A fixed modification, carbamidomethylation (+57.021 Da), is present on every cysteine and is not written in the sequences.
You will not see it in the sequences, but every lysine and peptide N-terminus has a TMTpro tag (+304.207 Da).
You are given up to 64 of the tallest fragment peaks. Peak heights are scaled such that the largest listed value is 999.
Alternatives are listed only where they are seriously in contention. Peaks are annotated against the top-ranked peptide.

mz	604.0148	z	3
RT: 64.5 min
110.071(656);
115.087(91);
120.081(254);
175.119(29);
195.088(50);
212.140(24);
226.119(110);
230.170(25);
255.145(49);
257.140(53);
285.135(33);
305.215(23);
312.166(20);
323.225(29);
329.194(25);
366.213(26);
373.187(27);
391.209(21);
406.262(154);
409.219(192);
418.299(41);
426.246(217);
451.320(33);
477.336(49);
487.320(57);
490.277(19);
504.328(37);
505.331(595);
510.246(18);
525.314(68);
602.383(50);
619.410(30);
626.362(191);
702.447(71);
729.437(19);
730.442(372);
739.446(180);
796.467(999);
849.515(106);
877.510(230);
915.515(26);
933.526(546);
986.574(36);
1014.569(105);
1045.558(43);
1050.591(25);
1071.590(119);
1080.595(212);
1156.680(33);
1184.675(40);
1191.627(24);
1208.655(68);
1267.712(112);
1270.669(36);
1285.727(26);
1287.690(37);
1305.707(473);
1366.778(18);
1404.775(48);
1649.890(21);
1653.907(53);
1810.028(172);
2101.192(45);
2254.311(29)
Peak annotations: Imm-H 110.07, Imm-F 120.08, y1 175.12, HG internal 195.09, PQ internal 226.12, y2-NH3 255.15, FH-CO internal 257.14, FH internal 285.14, intact tag 305.22, y3-NH3 312.17, y3 329.19, PQF internal 373.19, b1 406.26, y4-NH3 409.22, y4 426.25, a2 477.34, b2-H2O 487.32, b2 505.33, PQFH internal 510.25, y5 525.31, b3 602.38, y6 626.36, a4 702.45, b4 730.44, y7 739.45, y8 796.47, a5 849.52, b5 877.51, y9-H2O 915.52, y9 933.53, a6 986.57, b6 1014.57, b7 1071.59, y10 1080.60, a8 1156.68, b8 1184.68, y11-NH3 1191.63, y11 1208.66, b9-H2O 1267.71, b9 1285.73, y12-H2O 1287.69, y12 1305.71, b10-H2O 1366.78, y13 1404.78, precursor 1810.03
ID: TVPQFHGLTVPGPR
ID confidence: near certain
Molecular formula: C77[13C]7H133N21[15N]2O21 | Explained intensity: 92% | Bond coverage: 12 of 13 | Precursor neutral mass: 1809.023 Da | Order not shown by the fragments: G12-P13

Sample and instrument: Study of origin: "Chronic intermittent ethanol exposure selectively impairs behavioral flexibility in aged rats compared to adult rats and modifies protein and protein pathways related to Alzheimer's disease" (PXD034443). Sample from Rattus norvegicus. Sample conditions: material: hippocampus; time: young adult (8 weeks old at start); tmt mix: ethanol gavage and water gavage rats; fraction: 12. The protease used was trypsin. The instrument was Q Exactive HF.